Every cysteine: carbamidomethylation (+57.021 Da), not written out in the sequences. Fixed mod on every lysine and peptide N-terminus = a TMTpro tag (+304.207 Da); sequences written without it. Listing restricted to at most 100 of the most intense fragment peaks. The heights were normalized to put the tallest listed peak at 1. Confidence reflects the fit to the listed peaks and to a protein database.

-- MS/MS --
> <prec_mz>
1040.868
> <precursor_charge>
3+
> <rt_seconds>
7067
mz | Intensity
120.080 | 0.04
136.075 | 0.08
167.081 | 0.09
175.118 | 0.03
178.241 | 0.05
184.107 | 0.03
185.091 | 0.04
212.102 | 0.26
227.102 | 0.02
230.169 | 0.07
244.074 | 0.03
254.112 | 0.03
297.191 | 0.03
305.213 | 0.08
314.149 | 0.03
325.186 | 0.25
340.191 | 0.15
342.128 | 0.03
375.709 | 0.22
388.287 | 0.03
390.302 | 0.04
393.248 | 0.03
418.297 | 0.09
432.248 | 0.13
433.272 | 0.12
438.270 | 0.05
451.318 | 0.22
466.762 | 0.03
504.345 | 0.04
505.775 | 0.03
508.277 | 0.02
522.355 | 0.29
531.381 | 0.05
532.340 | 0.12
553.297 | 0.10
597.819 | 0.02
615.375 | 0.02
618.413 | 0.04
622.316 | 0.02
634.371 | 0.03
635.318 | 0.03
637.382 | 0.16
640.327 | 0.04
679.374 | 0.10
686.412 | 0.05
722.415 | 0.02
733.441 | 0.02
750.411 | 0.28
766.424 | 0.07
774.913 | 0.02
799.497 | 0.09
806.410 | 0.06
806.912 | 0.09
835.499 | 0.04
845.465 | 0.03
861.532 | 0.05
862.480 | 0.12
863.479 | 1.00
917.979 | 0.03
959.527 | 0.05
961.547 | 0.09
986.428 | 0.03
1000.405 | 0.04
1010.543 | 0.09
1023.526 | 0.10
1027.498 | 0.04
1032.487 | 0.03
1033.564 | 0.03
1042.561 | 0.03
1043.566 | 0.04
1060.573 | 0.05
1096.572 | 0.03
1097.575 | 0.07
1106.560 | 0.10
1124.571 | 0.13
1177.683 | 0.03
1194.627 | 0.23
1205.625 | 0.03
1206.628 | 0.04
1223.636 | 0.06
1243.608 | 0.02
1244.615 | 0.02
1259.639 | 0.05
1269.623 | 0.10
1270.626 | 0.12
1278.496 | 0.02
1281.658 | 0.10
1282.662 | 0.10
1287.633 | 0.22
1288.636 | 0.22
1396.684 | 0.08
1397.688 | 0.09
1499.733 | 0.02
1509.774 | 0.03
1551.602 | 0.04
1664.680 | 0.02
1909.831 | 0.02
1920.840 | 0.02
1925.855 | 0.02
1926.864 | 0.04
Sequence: QVM(ox)ALCTYPNLLDSPSFPEDAK (prob. 99%)
Modifications: oxidation on M3 | Molecular formula: C126[13C]14H220N28[15N]4O43S2 | Share of listed intensity explained: 71%
Matched peaks: 863.479: y5; 522.355: y2; 750.411: b4; 212.102: PN internal; 325.186: PNL internal; 1194.627: y8; 1288.636: b8 M+1; 1287.633: b8; 451.318: y1; 637.382: y3; 1124.571: b7; 532.340: b2; 1270.626: b8-H2O M+1; 433.272: b1; 679.374: b3; 1282.662: y9 M+1; 1023.526: b6; 1269.623: b8-H2O; 553.297: PNLLD internal; 1106.560: b7-H2O; 1281.658: y9; 167.081: SP-H2O internal; 799.497: b5-CH4SO; 1397.688: y10 M+1; 1010.543: y6; 136.075: imm. Y; 1396.684: y10; 305.213: tag ion; 766.424: y4; 1097.575: y7; 1223.636: b8-CH4SO; 1259.639: a8; 686.412: b4-CH4SO; 1060.573: b7-CH4SO; 959.527: b6-CH4SO; 438.270: PNLL internal; 640.327: PNLLDS internal; 185.091: SP internal; 120.080: imm. F; 504.345: a2; 1509.774: y11; 505.775: y6++; 1096.572: a7; 184.107: PN-CO internal; 845.465: y5-H2O; 342.128: PED internal; 615.375: b3-CH4SO; 597.819: y8++; 722.415: a4; 227.102: PE internal

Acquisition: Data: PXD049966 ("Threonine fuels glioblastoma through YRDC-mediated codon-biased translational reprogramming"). This sample is of Homo sapiens origin. Cell pellets lysed in NP-40 buffer with protease and phosphatase inhibitors; 50 µg protein trypsin-digested, TMTpro labelled, fractionated, and analysed on an Orbitrap Fusion Lumos with MS2 acquisition. Recorded for this sample: strain: GSC456; material: glioblastoma stem cells; health: glioblastoma; fraction: 04. Digest: trypsin. Spectra from Orbitrap Fusion Lumos, fragmentation method HCD.